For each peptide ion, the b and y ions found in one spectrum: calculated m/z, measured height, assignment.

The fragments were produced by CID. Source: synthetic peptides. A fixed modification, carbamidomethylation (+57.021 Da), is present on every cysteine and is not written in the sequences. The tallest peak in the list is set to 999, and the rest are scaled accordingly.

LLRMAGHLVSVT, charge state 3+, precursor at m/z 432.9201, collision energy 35
219.1339 10 y2
390.2209 120 b7++
405.2344 20 y4
446.7629 40 b8++
496.2971 130 b9++
539.8131 210 b10++
589.3474 999 b11++
642.3755 20 b6

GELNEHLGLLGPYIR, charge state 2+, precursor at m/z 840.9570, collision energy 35
543.2409 30 b5
548.3191 170 y4
569.8402 100 y10++
605.3406 629 y5
634.3615 20 y11++
680.2998 210 b6
691.3830 90 y12++
718.4246 400 y6
747.9250 350 y13++
793.3839 529 b7
812.4463 20 y14++
831.5087 240 y7
850.4053 60 b8
888.5302 999 y8
963.4894 290 b9
1001.6143 440 y9
1076.5735 480 b10
1133.5950 160 b11
1138.6731 320 y10
1267.7157 60 y11
1381.7587 40 y12
1393.7111 20 b13
1506.7952 90 b14

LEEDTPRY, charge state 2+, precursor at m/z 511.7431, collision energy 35
182.0812 60 y1
243.1339 480 b2
338.1823 20 y2
372.1765 120 b3
390.6798 20 y6++
421.2061 120 b7++
435.2350 240 y3
455.2010 60 y7++
487.2035 90 b4
536.2827 130 y4
588.2512 90 b5
651.3097 230 y5
780.3522 999 y6
841.4050 90 b7
909.3948 60 y7

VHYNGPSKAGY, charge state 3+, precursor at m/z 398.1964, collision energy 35
182.0812 200 y1
237.1346 100 b2
239.1026 60 y2
257.6241 10 b4++
286.1348 210 b5++
310.1397 30 y3
311.6634 999 y6++
334.6612 70 b6++
340.1741 240 y7++
378.1772 40 b7++
438.2347 140 y4
442.2247 20 b8++
477.7432 40 b9++
478.7273 30 y9++
506.2540 250 b10++
514.2408 110 b4
525.2667 390 y5
571.2623 310 b5
622.3195 210 y6

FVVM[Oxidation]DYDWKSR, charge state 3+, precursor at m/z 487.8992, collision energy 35
175.1190 10 y1
247.1441 140 b2
262.1510 10 y2
288.6663 140 y4++
346.2125 20 b3
390.2459 20 y3
427.7114 80 y6++
558.7426 150 y8++
576.3253 70 y4
608.2748 999 b5
657.8110 50 y10++
886.3651 30 b7

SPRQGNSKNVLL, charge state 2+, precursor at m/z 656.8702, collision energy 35
245.1860 20 y2
341.1932 40 b3
428.2252 40 b8++
458.2973 10 y4
469.2518 40 b4
485.2467 200 b9++
526.2732 180 b5
534.7809 589 b10++
564.8278 50 y10++
586.3923 30 y5
591.3229 999 b11++
613.3542 20 y11++
640.3162 110 b6
727.3482 70 b7
844.4887 10 y8
855.4431 170 b8
969.4861 50 b9
1068.5544 20 b10

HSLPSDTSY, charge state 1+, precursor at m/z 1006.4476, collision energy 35
338.1823 40 b3
435.2350 20 b4
522.2671 10 b5
637.2940 250 b6
669.2726 999 y6
738.3417 80 b7
782.3567 450 y7
825.3737 180 b8
869.3887 40 y8

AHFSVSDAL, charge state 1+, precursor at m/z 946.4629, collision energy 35
356.1717 130 b3
405.1980 10 y4
443.2037 60 b4
542.2722 170 b5
591.2985 10 y6
629.3042 120 b6
738.3668 120 y7
744.3311 400 b7
815.3682 999 b8
875.4258 20 y8

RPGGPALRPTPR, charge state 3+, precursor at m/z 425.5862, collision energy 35
175.1190 60 y1
233.1321 10 b5++
235.6397 50 y4++
254.1611 40 b2
268.6506 20 b6++
272.1717 60 y2
311.1826 30 b3
313.6903 40 y5++
325.1927 80 b7++
368.2041 100 b4
370.2323 20 y6++
403.2432 400 b8++
405.7509 400 y7++
451.7696 20 b9++
454.2773 30 y8++
465.2568 10 b5
470.2722 519 y4
482.7880 50 y9++
502.2934 360 b10++
511.2987 220 y10++
536.2939 230 b6
550.8198 180 b11++
559.8251 999 y11++
649.3780 100 b7

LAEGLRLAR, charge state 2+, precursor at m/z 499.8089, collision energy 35
175.1190 180 y1
185.1284 90 b2
246.1561 50 y2
258.1743 30 y4++
314.1711 30 b3
343.2270 999 y6++
359.2401 120 y3
371.1925 30 b4
407.7483 110 y7++
443.2669 130 y8++
484.2766 30 b5
515.3412 10 y4
628.4253 20 y5
640.3777 80 b6
685.4468 30 y6
753.4617 40 b7
814.4894 20 y7
824.4988 340 b8
885.5265 10 y8

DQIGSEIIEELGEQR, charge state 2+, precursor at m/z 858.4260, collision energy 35
244.0928 40 b2
303.1775 240 y2
357.1768 70 b3
414.1983 50 b4
432.2201 260 y3
489.2416 999 y4
501.2303 50 b5
602.3256 579 y5
630.2729 130 b6
680.3412 30 y12++
731.3682 579 y6
736.8832 509 y13++
743.3570 380 b7
800.9125 180 y14++
860.4108 20 y7
973.4949 889 y8
985.4836 260 b9
1086.5790 460 y9
1114.5262 350 b10
1215.6216 150 y10
1227.6104 649 b11
1284.6318 270 b12
1302.6536 110 y11
1359.6750 410 y12
1413.6744 140 b13
1472.7592 90 y13
1541.7329 80 b14

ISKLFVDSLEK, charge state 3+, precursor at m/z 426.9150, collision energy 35
201.1234 30 b2
295.1891 10 b5++
296.1529 20 y5++
344.7232 50 b6++
345.6871 30 y6++
389.2395 30 y3
402.2367 50 b7++
476.2715 80 y4
539.8108 200 y9++
583.3268 999 y10++
589.3708 50 b5
591.2985 190 y5
688.4392 20 b6
690.3668 50 y6
837.4352 20 y7
950.5193 30 y8